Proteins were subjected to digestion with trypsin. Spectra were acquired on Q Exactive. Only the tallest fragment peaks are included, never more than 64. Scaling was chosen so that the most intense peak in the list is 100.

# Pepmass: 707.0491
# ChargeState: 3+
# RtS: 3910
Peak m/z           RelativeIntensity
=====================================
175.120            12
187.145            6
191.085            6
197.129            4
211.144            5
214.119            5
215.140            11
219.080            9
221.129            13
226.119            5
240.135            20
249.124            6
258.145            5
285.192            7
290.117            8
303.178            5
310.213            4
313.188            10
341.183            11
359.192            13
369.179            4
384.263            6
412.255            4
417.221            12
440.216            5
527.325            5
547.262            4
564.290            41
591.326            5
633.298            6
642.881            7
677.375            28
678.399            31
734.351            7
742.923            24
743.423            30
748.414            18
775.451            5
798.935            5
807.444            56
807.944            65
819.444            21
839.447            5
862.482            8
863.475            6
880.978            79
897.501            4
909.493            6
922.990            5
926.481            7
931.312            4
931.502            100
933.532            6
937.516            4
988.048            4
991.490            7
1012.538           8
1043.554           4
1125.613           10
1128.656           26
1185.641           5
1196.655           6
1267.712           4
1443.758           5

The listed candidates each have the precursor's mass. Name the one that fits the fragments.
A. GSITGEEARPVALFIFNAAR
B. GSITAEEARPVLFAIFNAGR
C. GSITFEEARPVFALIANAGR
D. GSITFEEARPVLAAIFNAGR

D - GSITFEEARPVLAAIFNAGR. Counting the matched b and y ions gives 6 for A, 11 for B, 14 for C and 18 for D.

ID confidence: 0.99
Marked peaks:
  931.502 y17²⁺
  880.978 y16²⁺
  807.944 y15²⁺ isotope
  807.444 y15²⁺
  564.290 y5
  678.399 y13²⁺
  743.423 y14²⁺ isotope
  677.375 y6
  1128.656 y11
  742.923 y14²⁺
  819.444 y8
  240.135 b3-H2O
  748.414 y7
  359.192 b4
  221.129 int(TF-CO)
  417.221 y4
  175.120 y1
  341.183 b4-H2O
  215.140 int(IT)
  642.881 y12²⁺
  991.490 b9
  249.124 int(TF)
  187.145 int(IT-CO)
  798.935 y15-NH3²⁺
  922.990 y17-NH3²⁺
  303.178 y3
  258.145 b3
  988.048 y18²⁺
  197.129 int(PV)
  310.213 int(PVL)
  547.262 y5-NH3